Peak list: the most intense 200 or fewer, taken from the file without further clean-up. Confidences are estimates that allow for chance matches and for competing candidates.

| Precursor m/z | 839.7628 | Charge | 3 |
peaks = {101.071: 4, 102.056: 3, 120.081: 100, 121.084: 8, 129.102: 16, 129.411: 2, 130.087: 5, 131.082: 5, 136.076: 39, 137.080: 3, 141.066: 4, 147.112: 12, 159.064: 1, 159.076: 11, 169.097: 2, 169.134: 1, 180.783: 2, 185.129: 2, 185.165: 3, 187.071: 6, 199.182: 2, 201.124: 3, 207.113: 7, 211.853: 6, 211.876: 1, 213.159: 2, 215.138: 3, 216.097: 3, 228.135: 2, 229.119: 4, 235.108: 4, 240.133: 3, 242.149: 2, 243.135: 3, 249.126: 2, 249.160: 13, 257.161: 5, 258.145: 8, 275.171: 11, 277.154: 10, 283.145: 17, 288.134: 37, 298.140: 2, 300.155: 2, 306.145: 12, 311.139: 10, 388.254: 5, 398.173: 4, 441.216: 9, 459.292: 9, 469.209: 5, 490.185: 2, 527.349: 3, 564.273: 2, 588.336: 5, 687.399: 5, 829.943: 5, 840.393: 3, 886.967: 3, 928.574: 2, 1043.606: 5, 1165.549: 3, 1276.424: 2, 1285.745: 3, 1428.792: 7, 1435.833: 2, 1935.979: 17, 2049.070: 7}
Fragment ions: 147.11 (y1) | 275.17 (y2) | 388.25 (y3) | 459.29 (y4) | 588.34 (y5) | 687.40 (y6) | 928.57 (y8) | 1043.61 (y9) | 1428.79 (y12) | 829.94 (y14++) | 886.97 (y15++) | 1935.98 (y16) | 2049.07 (y17) | 159.08 (b2) | 306.15 (b3) | 469.21 (b4) | 129.10 (y1-H2O) | 130.09 (y1-NH3) | 257.16 (y2-H2O) | 258.15 (y2-NH3) | 141.07 (b2-H2O) | 288.13 (b3-H2O) | 131.08 (a2) | 441.22 (a4) | 185.13 (int AL) | 185.17 (int LV-CO) | 201.12 (int ID-CO) | 207.11 (int SF-CO) | 213.16 (int LV) | 215.14 (int EI-CO) | 216.10 (int NT) | 229.12 (int ID) | 235.11 (int SF) | 242.15 (int LQ) | 243.14 (int EI) | 249.16 (int YL-CO) | 277.15 (int YL) | 283.15 (int FY-CO) | 300.16 (int VEA) | 311.14 (int FY) | 398.17 (int SFY) | 101.07 (imm. Q) | 102.06 (imm. E) | 120.08 (imm. F) | 136.08 (imm. Y) | 121.08 (imm. F iso1) | 137.08 (imm. Y iso1)
Suggested sequence: ASFYLYNTEE[+14.0157]EIDKLVEALQK
ID confidence: fair, 70%
Competing matches: ASFYLYNTEEE[+14.0157]IDKLVEALQK - speculative, 15%
Positional isomers that this scan does not fully resolve.
Precursor neutral mass: 2516.267 Da

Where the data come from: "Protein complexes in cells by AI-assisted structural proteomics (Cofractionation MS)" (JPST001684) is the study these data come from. The specimen is from Bacillus subtilis subsp. subtilis str. 168. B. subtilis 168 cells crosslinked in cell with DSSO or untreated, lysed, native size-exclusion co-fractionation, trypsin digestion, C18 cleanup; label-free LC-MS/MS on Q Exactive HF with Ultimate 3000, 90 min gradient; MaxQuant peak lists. Experimental condition: strain: 168. The protein sample was treated with trypsin for digestion.